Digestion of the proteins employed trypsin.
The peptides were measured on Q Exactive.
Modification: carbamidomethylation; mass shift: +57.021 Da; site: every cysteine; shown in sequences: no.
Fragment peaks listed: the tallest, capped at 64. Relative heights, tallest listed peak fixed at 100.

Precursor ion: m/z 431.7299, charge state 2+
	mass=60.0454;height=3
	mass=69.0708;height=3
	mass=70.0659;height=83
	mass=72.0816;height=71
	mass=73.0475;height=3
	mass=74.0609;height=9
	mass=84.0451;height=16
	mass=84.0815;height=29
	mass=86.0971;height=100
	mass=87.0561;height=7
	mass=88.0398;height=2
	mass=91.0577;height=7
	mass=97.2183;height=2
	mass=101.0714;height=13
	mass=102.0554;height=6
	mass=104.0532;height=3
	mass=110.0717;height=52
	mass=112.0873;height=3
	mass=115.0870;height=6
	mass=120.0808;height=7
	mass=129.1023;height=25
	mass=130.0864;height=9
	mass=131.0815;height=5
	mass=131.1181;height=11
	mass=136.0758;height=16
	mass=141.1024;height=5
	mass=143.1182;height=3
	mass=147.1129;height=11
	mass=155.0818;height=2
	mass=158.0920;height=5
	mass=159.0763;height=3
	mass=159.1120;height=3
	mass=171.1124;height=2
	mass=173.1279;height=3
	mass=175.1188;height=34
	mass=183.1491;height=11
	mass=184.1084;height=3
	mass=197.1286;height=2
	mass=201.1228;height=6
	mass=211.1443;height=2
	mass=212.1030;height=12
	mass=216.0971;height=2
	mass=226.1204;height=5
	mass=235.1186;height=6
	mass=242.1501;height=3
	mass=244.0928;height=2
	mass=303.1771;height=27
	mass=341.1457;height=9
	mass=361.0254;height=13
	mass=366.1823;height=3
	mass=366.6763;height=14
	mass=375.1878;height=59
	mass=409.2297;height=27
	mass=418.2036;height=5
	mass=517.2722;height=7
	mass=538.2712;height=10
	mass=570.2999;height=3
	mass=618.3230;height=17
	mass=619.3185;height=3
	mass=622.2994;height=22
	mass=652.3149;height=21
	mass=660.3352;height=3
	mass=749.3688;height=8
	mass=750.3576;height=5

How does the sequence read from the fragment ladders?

With a charge of 2+, the precursor at m/z 431.7299 amounts to 861.445 Da as a neutral molecule.

Stepping through the y ions from the C-terminus, beginning from water plus a proton (19.018):
y1 175.1188: +156.1010 = R
y3 409.2297: +234.1109 = possibly A + Y, or F + S, or H + P
y4 538.2712: +129.0415 = E
y5 652.3149: +114.0437 = N
y6 749.3688: +97.0539 = P
From the end of the y ladder to the whole peptide (MH+): 113.08 = L/I

From these steps alone: LPNE[234.1109 Da]R. Any L could be I.

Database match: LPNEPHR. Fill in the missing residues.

PH accounts for the 234.1109 gap (calc. 234.112).
Whole peptide: calculated 861.446 Da, measured 861.445.

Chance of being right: 0.95
Fragment ions:
immonium P	70.0659
immonium E-H2O	84.0451
immonium L/I	86.0971
immonium N	87.0561
immonium E	102.0554
immonium H	110.0717
immonium R-NH3	112.0873
y1-NH3	158.0920
y1	175.1188
a2	183.1491
int(PN-CO)	184.1084
b2	211.1443
int(PN)	212.1030
int(NE-CO)	216.0971
int(PH)	235.1186
int(NE)	244.0928
int(PNE)	341.1457
y6-H2O 2+	366.1823
y6-NH3 2+	366.6763
y6 2+	375.1878
y3	409.2297
y4	538.2712
y5	652.3149
y6	749.3688